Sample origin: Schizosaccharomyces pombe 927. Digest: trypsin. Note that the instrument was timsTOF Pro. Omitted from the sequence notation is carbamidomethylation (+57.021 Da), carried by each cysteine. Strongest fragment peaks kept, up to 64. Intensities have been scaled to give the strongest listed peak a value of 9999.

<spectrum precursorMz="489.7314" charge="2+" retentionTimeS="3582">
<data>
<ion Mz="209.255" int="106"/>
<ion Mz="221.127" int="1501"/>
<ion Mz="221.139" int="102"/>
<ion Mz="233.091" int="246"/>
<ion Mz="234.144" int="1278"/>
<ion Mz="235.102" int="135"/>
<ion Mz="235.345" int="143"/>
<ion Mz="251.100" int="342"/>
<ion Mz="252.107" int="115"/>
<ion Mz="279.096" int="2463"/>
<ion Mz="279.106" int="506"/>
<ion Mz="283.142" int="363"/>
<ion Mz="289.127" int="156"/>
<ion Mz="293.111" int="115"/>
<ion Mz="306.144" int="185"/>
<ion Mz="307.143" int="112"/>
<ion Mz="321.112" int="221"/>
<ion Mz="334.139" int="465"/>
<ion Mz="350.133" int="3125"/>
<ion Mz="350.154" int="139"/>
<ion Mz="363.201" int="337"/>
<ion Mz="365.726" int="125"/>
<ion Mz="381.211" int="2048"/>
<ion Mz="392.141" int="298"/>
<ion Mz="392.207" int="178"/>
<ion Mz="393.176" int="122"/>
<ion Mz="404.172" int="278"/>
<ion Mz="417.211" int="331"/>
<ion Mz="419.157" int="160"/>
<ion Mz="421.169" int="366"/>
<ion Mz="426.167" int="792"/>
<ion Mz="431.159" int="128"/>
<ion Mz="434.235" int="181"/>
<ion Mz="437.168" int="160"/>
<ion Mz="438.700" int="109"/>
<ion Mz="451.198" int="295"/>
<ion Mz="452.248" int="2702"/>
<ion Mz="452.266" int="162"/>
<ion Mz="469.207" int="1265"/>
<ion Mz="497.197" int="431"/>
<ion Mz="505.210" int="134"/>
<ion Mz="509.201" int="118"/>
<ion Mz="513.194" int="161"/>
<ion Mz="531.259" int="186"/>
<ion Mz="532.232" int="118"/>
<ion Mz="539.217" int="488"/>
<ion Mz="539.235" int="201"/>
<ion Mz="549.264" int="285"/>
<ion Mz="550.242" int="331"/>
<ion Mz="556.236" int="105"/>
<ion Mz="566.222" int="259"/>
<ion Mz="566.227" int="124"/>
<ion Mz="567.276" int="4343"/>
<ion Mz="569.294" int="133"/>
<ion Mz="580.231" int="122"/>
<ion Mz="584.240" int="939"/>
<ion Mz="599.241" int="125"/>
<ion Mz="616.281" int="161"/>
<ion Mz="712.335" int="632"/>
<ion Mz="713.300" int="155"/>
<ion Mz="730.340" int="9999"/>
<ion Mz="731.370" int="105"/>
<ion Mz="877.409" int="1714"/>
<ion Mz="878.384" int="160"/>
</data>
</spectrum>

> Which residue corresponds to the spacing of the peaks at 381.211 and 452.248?
That is a gap of 71.037, so it matches alanine (A) (residue mass 71.037).

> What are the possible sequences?
TFYDAFSK [99%]

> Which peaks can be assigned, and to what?
ion	m/z
a2	221.13
y2	234.14
YD-CO internal	251.10
YD internal	279.10
AFS internal	306.14
DAF internal	334.14
YDA internal	350.13
y3-H2O	363.20
y3	381.21
DAFS internal	421.17
FYD internal	426.17
y4-H2O	434.24
y4	452.25
b4-H2O	509.20
y5-H2O	549.26
y5-NH3	550.24
y5	567.28
b5-H2O	580.23
y6-H2O	712.34
y6	730.34
y7	877.41

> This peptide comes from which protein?
Heat shock protein 90 homolog (swo1, P41887), residues 411 to 418.